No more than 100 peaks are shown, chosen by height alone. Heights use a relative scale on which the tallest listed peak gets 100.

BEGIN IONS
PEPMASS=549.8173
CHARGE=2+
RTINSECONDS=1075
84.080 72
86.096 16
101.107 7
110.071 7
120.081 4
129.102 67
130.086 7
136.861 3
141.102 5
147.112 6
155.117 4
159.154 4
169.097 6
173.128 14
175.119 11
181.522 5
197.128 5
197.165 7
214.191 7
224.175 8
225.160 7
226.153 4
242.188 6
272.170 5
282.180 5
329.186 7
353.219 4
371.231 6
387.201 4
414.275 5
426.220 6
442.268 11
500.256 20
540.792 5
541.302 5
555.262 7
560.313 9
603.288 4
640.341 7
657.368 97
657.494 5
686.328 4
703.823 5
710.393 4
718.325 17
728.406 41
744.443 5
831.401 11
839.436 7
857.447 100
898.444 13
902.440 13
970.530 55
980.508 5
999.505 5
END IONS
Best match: KLEAPGVTQR
Confidence: high
Close rivals: none
Theoretical neutral mass: 1097.6193 Da
Precursor mass error: +0.7 ppm
Matched intensity: 64%
Bond coverage: 6 of 9
Matched peaks: 84.080 is immonium K-17 | 86.096 is immonium L/I | 101.107 is a_1 | 141.102 is internal-AP-28 | 169.097 is internal-AP | 175.119 is y_1 | 214.191 is a_2 | 224.175 is b_2-18 | 225.160 is b_2-17 | 242.188 is b_2 | 329.186 is y_6^2 | 353.219 is b_3-18 | 371.231 is b_3 | 387.201 is y_3-17 | 442.268 is b_4 | 541.302 is parent-17^2 | 560.313 is y_5 | 640.341 is y_6-17 | 657.368 is y_6 | 710.393 is y_7-18 | 728.406 is y_7 | 839.436 is y_8-18 | 857.447 is y_8 | 970.530 is y_9

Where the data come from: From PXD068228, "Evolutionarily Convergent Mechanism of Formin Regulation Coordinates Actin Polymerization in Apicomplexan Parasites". Source species: Toxoplasma gondii ME49. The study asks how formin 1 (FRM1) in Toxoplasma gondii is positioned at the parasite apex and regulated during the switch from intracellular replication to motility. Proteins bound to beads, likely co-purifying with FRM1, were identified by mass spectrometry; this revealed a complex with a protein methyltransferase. Sample details: strain: ME49; extract: in-gel tryptic digest. The sample was digested using trypsin. Instrument used: Orbitrap Eclipse.